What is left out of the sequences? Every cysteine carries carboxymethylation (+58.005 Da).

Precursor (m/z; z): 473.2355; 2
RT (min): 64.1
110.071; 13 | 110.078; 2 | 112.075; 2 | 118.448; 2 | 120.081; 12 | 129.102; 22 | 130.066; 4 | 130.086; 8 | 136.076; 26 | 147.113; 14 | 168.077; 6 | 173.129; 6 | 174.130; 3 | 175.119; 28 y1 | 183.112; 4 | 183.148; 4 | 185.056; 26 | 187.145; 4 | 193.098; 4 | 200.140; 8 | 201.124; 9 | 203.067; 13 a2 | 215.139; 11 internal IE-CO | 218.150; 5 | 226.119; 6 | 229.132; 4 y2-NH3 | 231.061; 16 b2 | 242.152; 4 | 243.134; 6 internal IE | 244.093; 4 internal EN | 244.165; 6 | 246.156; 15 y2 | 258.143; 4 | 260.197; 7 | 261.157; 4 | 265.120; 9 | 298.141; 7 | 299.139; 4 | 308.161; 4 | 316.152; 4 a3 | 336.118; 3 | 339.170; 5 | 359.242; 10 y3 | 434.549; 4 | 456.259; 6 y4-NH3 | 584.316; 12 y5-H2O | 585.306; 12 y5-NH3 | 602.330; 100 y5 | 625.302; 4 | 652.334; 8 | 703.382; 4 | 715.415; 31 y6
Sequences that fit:
1. DDIENIAR - 0.99
Mods: none
Elemental formula: C38H64N12O16
Calculated mass: 944.4563 Da
Explained intensity: 51%
Bonds covered: 5 of 7
Organism: Homo sapiens

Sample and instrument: Derived from Homo sapiens. Conditions of this sample: material: immortalized podocytes, streptavidin pulldown; treatment: BioID bait Rac1; genotype: wild type. Digestion: trypsin. The measurements were made on Orbitrap Fusion.